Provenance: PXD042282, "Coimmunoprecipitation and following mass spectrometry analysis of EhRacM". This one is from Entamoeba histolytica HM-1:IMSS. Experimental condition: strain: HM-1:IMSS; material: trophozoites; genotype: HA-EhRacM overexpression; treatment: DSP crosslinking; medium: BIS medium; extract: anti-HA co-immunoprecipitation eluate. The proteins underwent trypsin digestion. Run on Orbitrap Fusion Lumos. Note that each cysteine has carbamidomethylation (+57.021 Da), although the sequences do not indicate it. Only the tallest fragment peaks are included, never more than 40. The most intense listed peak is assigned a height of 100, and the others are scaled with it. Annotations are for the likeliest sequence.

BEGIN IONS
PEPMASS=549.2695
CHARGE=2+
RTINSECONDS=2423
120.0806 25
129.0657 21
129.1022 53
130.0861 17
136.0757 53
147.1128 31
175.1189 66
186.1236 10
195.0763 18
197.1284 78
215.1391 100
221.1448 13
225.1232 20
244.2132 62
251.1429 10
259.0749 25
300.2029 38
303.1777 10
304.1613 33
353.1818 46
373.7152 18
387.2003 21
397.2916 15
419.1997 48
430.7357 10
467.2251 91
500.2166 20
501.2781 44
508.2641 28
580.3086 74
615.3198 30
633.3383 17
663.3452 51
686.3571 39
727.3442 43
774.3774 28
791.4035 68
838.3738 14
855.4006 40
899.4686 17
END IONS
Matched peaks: 175.12 [y1 +R], 304.16 [y2 +E], 467.23 [y3 +Y], 580.31 [y4 +I], 727.34 [y5 +M[Oxidation]], 855.40 [y6 +Q], 663.35 [y5-64], 791.40 [y6-64], 838.37 [y6-17], 419.20 [y6-18^2+], 225.12 [b2-18], 353.18 [b3-18], 500.22 [b4-18], 215.14 [a2], 136.08 [imm(Y)]
Proposed peptide: EIQM[Oxidation]IYER [0.99]
PTMs: oxidation on M4 | Formula: C47H76N12O16S | Monoisotopic mass: 1096.5223 Da | Precursor error: +2.0 ppm | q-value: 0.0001 | Precursor neutral mass: 1096.524 Da | Order not fixed by the main ion series: E1-I2